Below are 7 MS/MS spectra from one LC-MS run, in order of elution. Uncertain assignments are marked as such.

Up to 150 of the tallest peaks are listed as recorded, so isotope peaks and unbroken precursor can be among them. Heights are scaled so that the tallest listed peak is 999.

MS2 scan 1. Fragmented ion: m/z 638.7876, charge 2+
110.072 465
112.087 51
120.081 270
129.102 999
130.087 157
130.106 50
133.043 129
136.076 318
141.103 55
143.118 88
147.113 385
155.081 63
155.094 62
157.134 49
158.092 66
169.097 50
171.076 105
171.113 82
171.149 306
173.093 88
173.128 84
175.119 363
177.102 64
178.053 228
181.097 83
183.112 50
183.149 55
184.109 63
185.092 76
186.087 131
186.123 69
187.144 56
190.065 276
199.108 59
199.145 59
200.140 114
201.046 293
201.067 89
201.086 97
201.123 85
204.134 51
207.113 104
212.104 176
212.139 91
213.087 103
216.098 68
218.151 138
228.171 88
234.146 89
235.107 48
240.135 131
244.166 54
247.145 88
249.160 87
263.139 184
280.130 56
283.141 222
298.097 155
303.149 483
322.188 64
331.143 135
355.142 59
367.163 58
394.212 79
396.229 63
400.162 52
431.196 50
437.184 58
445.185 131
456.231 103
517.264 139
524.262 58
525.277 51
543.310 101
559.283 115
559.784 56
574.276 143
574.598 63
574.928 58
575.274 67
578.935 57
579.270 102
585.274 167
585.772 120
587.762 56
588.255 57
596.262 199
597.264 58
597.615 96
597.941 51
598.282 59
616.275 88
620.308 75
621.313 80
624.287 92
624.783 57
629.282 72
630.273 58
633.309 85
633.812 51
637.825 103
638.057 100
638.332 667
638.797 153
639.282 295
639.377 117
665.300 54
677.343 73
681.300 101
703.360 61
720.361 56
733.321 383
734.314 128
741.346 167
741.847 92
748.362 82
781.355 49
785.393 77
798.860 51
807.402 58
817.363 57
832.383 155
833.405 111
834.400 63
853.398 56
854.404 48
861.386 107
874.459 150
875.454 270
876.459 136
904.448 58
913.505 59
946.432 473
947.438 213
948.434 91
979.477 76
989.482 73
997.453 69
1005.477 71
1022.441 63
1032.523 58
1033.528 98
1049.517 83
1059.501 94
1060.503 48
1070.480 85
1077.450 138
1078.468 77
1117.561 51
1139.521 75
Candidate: (cam)-C(cam)LNVHC(cam)NFR (medium)
Assignments: 110.072 imm(H), 112.087 imm(R-NH3), 120.081 imm(F), 133.043 imm(C(cam)), 158.092 y1-NH3, 175.119 y1, 190.065 a1, 303.149 a2, 322.188 y2, 331.143 b2, 367.163 y5 2+, 445.185 b3, 596.262 y4, 597.264 y4 isotope, 630.273 precursor-NH3 2+, 733.321 y5, 832.383 y6, 946.432 y7, 947.438 y7 isotope, 948.434 y7 2nd isotope

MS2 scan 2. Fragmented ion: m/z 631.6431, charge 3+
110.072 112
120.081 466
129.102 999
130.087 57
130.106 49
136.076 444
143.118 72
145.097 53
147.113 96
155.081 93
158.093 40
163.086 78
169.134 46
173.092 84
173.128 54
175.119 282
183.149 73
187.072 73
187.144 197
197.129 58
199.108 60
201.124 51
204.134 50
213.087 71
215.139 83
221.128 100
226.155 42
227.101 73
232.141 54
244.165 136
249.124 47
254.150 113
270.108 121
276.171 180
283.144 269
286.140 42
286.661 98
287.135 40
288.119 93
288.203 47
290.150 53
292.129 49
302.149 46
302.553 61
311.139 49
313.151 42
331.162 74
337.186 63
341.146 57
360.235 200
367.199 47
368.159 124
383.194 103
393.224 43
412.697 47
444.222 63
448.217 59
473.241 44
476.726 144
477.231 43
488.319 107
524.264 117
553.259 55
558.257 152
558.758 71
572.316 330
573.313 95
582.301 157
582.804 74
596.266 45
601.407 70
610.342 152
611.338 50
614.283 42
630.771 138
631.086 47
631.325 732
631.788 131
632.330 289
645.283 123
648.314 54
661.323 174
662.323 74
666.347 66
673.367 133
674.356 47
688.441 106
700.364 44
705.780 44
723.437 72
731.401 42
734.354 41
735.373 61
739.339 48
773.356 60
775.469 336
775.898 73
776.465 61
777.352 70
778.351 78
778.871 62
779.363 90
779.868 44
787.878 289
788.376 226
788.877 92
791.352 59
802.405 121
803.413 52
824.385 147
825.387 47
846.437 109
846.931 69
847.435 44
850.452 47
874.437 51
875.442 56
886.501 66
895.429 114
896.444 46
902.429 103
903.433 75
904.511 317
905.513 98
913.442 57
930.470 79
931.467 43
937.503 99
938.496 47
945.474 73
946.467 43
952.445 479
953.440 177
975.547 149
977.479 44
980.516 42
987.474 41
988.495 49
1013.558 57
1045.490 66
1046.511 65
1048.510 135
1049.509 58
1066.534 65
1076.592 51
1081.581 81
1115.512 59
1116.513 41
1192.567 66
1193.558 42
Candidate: (carb)-FKPGVEFDQETPDGRK (fairly high)
Calculated mass: 1891.9064 Da | Cleavages seen: 10 of 15 | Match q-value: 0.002
Assignments: 120.081 imm(F), 129.102 y1-H2O, 130.087 y1-NH3, 130.106 y1-H2O isotope, 147.113 y1, 163.086 a1, 254.150 int(PGV), 270.108 int(PDG), 286.140 int(GVE), 286.661 b5 2+, 302.149 b2-NH3, 337.186 y6 2+, 360.235 y3, 383.194 int(PGVE), 572.316 b5, 673.367 y6, 739.339 y13 2+, 778.871 y14-H2O 2+, 779.363 y14-NH3 2+, 779.868 y14-NH3 2+ isotope, 787.878 y14 2+, 788.376 y14 2+ isotope, 788.877 y14 2+ 2nd isotope, 802.405 y7, 803.413 y7 isotope, 913.442 y8-NH3, 930.470 y8, 931.467 y8 isotope, 1045.490 y9, 1192.567 y10

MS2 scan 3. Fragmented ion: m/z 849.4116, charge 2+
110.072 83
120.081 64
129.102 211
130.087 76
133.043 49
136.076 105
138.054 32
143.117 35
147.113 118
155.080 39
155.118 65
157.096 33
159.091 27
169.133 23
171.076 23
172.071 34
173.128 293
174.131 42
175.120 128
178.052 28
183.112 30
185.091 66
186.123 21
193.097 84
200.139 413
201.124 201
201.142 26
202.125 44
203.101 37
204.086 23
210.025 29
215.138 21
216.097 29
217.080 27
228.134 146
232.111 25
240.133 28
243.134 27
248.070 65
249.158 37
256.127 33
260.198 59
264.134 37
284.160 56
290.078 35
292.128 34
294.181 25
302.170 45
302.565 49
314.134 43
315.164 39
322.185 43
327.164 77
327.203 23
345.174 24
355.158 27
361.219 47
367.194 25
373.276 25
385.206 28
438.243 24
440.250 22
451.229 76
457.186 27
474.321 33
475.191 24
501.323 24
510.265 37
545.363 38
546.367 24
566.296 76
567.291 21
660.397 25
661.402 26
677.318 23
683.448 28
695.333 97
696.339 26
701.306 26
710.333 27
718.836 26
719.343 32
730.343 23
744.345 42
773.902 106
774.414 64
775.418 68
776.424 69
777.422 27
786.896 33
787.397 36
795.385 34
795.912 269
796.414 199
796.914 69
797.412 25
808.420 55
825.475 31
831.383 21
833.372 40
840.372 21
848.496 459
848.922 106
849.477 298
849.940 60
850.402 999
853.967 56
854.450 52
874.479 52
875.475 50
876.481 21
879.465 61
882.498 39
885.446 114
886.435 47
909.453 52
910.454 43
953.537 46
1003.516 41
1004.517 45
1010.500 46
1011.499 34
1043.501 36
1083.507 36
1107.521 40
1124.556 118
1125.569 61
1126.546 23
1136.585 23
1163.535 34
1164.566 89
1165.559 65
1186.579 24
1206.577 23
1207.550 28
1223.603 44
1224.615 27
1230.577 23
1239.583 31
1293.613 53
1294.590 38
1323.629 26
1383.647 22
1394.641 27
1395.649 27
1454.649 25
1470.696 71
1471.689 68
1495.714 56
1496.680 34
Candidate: (cam)-GISC(cam)VNTTIEGNTFK (medium)
Assignments: 120.081 imm(F), 129.102 y1-H2O, 130.087 y1-NH3, 133.043 imm(C(cam)), 147.113 y1, 200.139 a2, 201.142 a2 isotope, 228.134 b2, 294.181 y2, 315.164 b3, 457.186 b4-H2O, 475.191 b4, 566.296 y5, 677.318 y6-H2O, 695.333 y6, 696.339 y6 isotope, 808.420 y7, 909.453 y8, 910.454 y8 isotope, 1010.500 y9, 1011.499 y9 isotope, 1107.521 y10-NH3, 1124.556 y10, 1125.569 y10 isotope, 1206.577 y11-NH3, 1223.603 y11, 1224.615 y11 isotope, 1383.647 y12, 1470.696 y13, 1471.689 y13 isotope

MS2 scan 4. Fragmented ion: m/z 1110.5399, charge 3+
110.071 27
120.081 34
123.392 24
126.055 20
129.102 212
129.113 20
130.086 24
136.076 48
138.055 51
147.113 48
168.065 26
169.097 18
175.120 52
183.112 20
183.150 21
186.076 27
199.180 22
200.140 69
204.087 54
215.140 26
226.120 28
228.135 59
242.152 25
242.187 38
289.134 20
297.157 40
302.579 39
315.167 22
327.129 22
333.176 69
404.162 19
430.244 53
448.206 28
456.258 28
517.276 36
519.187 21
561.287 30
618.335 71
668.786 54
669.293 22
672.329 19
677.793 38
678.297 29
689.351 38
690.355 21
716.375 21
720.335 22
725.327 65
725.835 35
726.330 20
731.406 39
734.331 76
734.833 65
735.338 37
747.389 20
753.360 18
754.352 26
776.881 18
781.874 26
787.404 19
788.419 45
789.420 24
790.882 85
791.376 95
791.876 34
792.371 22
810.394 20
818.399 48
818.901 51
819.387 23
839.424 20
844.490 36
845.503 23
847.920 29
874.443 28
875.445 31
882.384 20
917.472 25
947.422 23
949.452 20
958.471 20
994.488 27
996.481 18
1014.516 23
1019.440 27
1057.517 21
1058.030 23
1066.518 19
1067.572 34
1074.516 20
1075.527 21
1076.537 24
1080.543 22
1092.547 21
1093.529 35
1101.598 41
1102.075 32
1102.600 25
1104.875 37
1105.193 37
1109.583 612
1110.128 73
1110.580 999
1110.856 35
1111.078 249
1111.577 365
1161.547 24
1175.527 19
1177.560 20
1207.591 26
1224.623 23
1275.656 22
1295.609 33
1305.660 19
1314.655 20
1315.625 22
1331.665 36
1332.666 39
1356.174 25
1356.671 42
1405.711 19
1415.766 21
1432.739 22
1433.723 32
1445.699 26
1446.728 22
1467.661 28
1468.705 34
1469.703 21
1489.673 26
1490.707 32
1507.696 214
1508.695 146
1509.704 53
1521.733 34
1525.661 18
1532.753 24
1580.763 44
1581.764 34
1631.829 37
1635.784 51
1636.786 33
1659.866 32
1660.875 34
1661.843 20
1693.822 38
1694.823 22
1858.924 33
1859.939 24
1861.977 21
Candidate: C(cam)KDDVYTHAYTLIIKPDNTYEVQIDGEK via the M+1 peak (high)
Calculated mass: 3327.5969 Da | Cleavages seen: 21 of 27 | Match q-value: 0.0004
Assignments: 110.071 imm(H), 129.102 y1-H2O, 130.086 y1-NH3, 136.076 imm(Y), 147.113 y1, 289.134 b2, 315.167 y3-H2O, 327.129 int(PDN), 333.176 y3, 404.162 b3, 448.206 y4, 519.187 b4, 561.287 y5, 668.786 b11-H2O 2+, 669.293 b11-H2O 2+ isotope, 672.329 y6-NH3, 677.793 b11 2+, 678.297 b11 2+ isotope, 689.351 y6, 690.355 y6 isotope, 725.327 b12-H2O 2+, 725.835 b12-H2O 2+ isotope, 734.331 b12 2+, 734.833 b12 2+ isotope, 735.338 b12 2+ 2nd isotope, 754.352 y13 2+, 781.874 b13-H2O 2+, 788.419 y7, 789.420 y7 isotope, 790.882 b13 2+, 791.376 b13 2+ isotope, 791.876 b13 2+ 2nd isotope, 792.371 b13 2+ 3rd isotope, 818.399 y14 2+, 818.901 y14 2+ isotope, 882.384 b7, 917.472 y8, 1019.440 b8, 1074.516 b18 2+, 1080.543 y9, 1295.609 y11, 1356.174 y23 2+, 1356.671 y23 2+ isotope, 1405.711 y24 2+, 1467.661 b12, 1489.673 y13-H2O, 1507.696 y13, 1508.695 y13 isotope, 1509.704 y13 2nd isotope, 1580.763 b13, 1581.764 b13 isotope, 1635.784 y14, 1636.786 y14 isotope, 1693.822 b14, 1694.823 b14 isotope, 1861.977 y16

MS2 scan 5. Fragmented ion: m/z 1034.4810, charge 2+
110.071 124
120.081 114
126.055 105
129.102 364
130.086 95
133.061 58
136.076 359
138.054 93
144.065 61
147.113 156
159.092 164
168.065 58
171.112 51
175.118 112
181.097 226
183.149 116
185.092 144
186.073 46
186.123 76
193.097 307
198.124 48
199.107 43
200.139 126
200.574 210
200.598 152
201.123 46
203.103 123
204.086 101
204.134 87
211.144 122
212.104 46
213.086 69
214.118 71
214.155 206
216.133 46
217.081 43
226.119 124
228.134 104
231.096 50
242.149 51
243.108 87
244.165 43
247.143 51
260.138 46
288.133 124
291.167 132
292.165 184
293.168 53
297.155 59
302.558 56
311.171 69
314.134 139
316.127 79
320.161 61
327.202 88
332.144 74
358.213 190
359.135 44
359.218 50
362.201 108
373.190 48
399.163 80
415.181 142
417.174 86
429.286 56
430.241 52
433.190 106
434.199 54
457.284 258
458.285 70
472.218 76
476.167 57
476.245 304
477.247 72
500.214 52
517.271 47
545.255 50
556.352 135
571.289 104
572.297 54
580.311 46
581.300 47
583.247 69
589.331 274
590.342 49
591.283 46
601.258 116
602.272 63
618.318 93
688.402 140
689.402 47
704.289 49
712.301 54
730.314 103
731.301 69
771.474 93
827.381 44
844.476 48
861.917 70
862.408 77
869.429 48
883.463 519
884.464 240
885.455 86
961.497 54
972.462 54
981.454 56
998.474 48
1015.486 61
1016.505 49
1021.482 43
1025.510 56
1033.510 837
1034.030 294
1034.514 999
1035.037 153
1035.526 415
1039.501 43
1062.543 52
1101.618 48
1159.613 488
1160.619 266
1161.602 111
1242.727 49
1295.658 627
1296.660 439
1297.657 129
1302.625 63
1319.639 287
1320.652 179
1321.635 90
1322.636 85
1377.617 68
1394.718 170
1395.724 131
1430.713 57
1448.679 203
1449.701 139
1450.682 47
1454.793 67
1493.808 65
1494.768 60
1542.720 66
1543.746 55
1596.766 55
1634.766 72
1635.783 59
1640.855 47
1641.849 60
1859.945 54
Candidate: TTETWEC(cam)PTC(cam)LVINASGK via the M+1 peak (high)
Calculated mass: 2065.9449 Da | Cleavages seen: 15 of 17 | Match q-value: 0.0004
Assignments: 129.102 y1-H2O, 130.086 y1-NH3, 147.113 y1, 159.092 imm(W), 185.092 b2-H2O, 186.123 y2-H2O, 203.103 b2, 204.134 y2, 291.167 y3, 314.134 b3-H2O, 327.202 int(VIN), 332.144 b3, 359.135 int(C(cam)PT), 362.201 y4, 373.190 int(C(cam)LV), 399.163 int(ETW-H2O), 415.181 b4-H2O, 417.174 int(ETW), 433.190 b4, 472.218 int(PTC(cam)L), 476.245 y5, 477.247 y5 isotope, 571.289 int(PTC(cam)LV), 572.297 int(PTC(cam)LV) isotope, 580.311 y11 2+, 589.331 y6, 601.258 b5-H2O, 688.402 y7, 689.402 y7 isotope, 730.314 b6-H2O, 961.497 y9, 1062.543 y10, 1159.613 y11, 1160.619 y11 isotope, 1302.625 y12-NH3, 1319.639 y12, 1320.652 y12 isotope, 1448.679 y13, 1634.766 y14, 1635.783 y14 isotope

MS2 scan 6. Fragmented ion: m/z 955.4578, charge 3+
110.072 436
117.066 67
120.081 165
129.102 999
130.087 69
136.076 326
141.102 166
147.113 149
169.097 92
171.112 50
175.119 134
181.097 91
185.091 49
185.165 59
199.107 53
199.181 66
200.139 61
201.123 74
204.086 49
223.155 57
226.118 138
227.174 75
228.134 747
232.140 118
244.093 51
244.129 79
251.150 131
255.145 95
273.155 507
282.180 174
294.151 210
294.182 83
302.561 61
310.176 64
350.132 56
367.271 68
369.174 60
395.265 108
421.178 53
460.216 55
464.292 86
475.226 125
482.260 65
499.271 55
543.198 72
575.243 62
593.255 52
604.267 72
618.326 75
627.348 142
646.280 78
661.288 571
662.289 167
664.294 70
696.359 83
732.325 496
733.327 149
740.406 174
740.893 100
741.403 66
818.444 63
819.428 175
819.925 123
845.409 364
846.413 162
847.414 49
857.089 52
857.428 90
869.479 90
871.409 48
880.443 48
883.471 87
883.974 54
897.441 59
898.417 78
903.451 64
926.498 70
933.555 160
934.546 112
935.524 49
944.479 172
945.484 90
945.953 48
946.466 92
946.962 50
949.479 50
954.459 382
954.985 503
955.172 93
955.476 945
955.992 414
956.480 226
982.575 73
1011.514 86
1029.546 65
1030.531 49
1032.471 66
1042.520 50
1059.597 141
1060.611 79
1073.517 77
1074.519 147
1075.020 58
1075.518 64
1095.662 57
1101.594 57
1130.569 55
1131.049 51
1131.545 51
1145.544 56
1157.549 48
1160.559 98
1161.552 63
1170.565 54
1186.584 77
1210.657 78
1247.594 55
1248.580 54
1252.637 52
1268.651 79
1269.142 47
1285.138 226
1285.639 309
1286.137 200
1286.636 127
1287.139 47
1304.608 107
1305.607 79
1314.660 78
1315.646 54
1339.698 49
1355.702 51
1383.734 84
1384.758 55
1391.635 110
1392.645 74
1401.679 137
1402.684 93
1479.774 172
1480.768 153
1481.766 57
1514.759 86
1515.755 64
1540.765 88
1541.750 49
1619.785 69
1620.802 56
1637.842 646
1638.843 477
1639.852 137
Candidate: GSVYADAPDGVIVDLSGSSEVIAGENEGR via the M+1 peak (high)
Calculated mass: 2862.3519 Da | Cleavages seen: 19 of 28 | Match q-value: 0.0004
Assignments: 117.066 a2, 136.076 imm(Y), 175.119 y1, 181.097 y3 2+, 226.118 b3-H2O, 232.140 y2, 244.129 b3, 350.132 int(YAD), 369.174 int(PDGV), 460.216 b5-H2O, 475.226 y4, 482.260 int(PDGVI), 575.243 b6-H2O, 593.255 b6, 604.267 y5, 646.280 b7-H2O, 661.288 y6, 662.289 y6 isotope, 664.294 b7, 732.325 y7, 733.327 y7 isotope, 845.409 y8, 846.413 y8 isotope, 847.414 y8 2nd isotope, 944.479 y9, 945.484 y9 isotope, 1032.471 b11, 1073.517 y10, 1074.519 y10 isotope, 1075.518 y10 2nd isotope, 1145.544 b12, 1160.559 y11, 1247.594 y12, 1304.608 y13, 1305.607 y13 isotope, 1391.635 y14, 1392.645 y14 isotope, 1541.750 b16-H2O

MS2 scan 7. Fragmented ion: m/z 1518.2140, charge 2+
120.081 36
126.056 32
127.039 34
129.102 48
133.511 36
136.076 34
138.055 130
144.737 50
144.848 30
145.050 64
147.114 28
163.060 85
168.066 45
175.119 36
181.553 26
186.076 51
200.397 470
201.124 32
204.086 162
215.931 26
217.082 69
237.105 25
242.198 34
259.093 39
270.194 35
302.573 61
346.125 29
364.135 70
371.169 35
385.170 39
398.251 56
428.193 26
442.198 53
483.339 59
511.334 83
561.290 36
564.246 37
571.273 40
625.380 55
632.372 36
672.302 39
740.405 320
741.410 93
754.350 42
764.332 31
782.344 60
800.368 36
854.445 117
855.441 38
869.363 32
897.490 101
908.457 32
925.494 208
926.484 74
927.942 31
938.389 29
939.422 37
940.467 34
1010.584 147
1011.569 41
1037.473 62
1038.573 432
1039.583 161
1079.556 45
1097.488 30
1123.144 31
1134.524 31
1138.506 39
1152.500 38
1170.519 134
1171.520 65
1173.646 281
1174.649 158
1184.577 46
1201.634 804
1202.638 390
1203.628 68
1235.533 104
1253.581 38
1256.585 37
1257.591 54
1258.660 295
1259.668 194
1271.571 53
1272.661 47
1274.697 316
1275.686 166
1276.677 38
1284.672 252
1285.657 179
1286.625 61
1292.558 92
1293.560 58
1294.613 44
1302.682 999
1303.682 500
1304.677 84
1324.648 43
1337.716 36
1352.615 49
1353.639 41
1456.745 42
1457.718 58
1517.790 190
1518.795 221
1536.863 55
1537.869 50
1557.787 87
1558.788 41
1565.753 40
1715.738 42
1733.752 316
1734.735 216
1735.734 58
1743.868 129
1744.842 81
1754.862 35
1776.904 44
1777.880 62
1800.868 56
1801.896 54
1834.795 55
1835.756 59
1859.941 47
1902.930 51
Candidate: RIQINDNALYTPGTGEGPWSSVDSLSEE (high)
Calculated mass: 3034.4156 Da | Cleavages seen: 17 of 27 | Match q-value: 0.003 | Termini: one end was not made by the enzyme
Assignments: 136.076 imm(Y), 201.124 int(SL), 217.082 int(SE), 242.198 a2, 259.093 y2-H2O, 270.194 b2, 346.125 y3-H2O, 364.135 y3, 371.169 int(PWS), 398.251 b3, 428.193 int(GPWS), 483.339 a4, 511.334 b4, 564.246 y5, 625.380 b5, 672.302 int(PWSSVD), 740.405 b6, 741.410 b6 isotope, 854.445 b7, 855.441 b7 isotope, 897.490 a8, 908.457 b8-NH3, 925.494 b8, 940.467 b18-H2O 2+, 1038.573 b9, 1039.583 b9 isotope, 1138.506 y10, 1201.634 b10, 1202.638 b10 isotope, 1235.533 y11, 1271.571 b24-NH3 2+, 1284.672 b11-H2O, 1285.657 b11-NH3, 1292.558 y12, 1293.560 y12 isotope, 1302.682 b11, 1303.682 b11 isotope, 1304.677 b11 2nd isotope, 1456.745 b13, 1557.787 b14, 1558.788 b14 isotope, 1715.738 y17-H2O, 1733.752 y17, 1743.868 b16, 1800.868 b17, 1834.795 y18

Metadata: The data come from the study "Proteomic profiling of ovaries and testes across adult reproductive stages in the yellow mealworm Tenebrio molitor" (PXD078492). The sample originates from Tenebrio molitor. Conditions of this sample: material: ovary; time: 1 days post-eclosion. enzyme=trypsin. Mass spectrometer: Q Exactive HF. Fragmentation method: HCD.